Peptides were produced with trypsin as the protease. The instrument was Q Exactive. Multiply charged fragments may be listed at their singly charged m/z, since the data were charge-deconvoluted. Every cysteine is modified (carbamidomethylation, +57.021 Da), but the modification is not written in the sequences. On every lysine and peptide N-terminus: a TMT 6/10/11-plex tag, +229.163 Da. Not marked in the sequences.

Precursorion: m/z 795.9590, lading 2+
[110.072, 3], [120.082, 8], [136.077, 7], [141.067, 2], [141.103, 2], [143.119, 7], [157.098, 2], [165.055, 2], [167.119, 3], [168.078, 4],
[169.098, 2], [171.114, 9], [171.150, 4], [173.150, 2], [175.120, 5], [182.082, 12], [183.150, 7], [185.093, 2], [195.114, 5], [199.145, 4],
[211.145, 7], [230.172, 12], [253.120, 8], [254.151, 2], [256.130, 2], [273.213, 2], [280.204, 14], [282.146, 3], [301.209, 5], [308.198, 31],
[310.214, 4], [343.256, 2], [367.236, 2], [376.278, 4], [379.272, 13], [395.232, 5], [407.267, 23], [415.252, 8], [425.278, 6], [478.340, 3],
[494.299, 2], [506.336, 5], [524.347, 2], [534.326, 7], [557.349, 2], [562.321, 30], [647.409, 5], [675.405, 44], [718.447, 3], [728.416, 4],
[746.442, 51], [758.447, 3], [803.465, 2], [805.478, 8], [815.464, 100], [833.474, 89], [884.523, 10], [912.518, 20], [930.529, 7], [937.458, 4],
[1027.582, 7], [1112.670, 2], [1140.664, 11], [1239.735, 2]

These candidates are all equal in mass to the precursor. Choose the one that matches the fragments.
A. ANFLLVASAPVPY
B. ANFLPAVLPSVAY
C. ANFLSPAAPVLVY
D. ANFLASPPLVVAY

Select D (ANFLASPPLVVAY).

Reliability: 99%
Labelled peaks:
m/z 120.08: immonium F
m/z 136.08: immonium Y
m/z 143.12: int(VA-CO)
m/z 157.10: int(SP-CO)
m/z 167.12: int(PP-CO)
m/z 171.11: int(VA)
m/z 171.15: int(VV-CO)
m/z 182.08: y1
m/z 183.15: int(PL-CO)
m/z 185.09: int(SP)
m/z 195.11: int(PP)
m/z 199.15: int(VV)
m/z 211.15: int(PL)
m/z 230.17: whole tag
m/z 253.12: y2
m/z 256.13: int(ASP)
m/z 273.21: a1
m/z 282.15: int(SPP)
m/z 301.21: b1
m/z 308.20: int(PPL)
m/z 310.21: int(PLV)
m/z 395.23: int(SPPL)
m/z 407.27: int(PPLV)
m/z 415.25: b2
m/z 506.34: int(PPLVV)
m/z 534.33: a3
m/z 562.32: b3
m/z 647.41: a4
m/z 675.41: b4
m/z 718.45: a5
m/z 746.44: b5
m/z 758.45: y7
m/z 805.48: a6
m/z 815.46: b6-H2O
m/z 833.47: b6
m/z 912.52: b7-H2O
m/z 930.53: b7
m/z 1027.58: b8
m/z 1112.67: a9
m/z 1140.66: b9
m/z 1239.74: b10